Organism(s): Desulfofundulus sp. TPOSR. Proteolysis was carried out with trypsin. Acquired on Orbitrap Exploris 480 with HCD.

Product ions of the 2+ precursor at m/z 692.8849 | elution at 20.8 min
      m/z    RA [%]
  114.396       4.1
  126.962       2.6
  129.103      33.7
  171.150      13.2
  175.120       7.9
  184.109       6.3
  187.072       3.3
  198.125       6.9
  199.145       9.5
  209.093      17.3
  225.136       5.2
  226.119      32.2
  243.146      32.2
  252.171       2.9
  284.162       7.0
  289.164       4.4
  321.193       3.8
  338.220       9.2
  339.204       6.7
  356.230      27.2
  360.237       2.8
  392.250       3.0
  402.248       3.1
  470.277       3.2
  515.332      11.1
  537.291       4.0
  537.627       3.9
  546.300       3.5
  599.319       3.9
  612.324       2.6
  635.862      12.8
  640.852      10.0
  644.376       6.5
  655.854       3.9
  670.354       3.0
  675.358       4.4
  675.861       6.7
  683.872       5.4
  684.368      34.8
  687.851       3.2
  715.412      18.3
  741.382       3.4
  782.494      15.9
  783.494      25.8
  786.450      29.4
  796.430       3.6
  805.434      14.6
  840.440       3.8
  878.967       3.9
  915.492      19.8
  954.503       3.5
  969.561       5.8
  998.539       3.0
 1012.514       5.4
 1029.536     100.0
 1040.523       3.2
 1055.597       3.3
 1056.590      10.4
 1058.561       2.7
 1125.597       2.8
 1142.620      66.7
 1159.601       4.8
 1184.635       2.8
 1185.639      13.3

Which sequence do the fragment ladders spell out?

The precursor, m/z 692.8849 with charge state 2+, has neutral mass 1383.755 Da.

y ladder from the C-terminus, baseline water + proton = 19.018:
y1 175.120: +156.102 = R
y2 289.164: +114.044 = N
y3 402.248: +113.084 = L/I
y4 515.332: +113.084 = L/I
y5 644.376: +129.044 = E
y6 715.412: +71.036 = A
y7 786.450: +71.038 = A
y8 915.492: +129.042 = E
y9 1029.536: +114.044 = N
y10 1142.620: +113.084 = L/I
Spacing between the final y ion and MH+: 242.14 = a gap consistent with E + L/I, or K + N

b ions, from the N-terminus, starting at a proton (1.007):
b2 243.146: +242.139 = a gap consistent with E + L/I, or K + N
b3 356.230: +113.084 = L/I
b4 470.277: +114.047 = N
b5 599.319: +129.042 = E
b6 670.354: +71.035 = A

Putting the steps together: <gap 242.139>LNEAAELLNR. This is not a full sequence. Any L could be I.

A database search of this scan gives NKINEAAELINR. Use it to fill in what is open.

NK weighs 242.138, for the gap of 242.139.
The whole peptide comes to 1383.747 Da, against 1383.755 measured.

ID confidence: 0.99
Peak identities: 1029.54 (y9+); 1142.62 (y10+); 684.37 (p-NH3++); 226.12 (b2-NH3+); 243.15 (b2+); 786.45 (y7+); 356.23 (b3+); 915.49 (y8+); 715.41 (y6+); 635.86 (y11++); 515.33 (y4+); 338.22 (b3-H2O+); 175.12 (y1+); 339.20 (b3-NH3+); 644.38 (y5+); 683.87 (p-H2O++); 1012.51 (y9-NH3+); 225.14 (b2-H2O+); 289.16 (y2+); 599.32 (b5+); 470.28 (b4+); 402.25 (y3+); 670.35 (b6+); 1125.60 (y10-NH3+)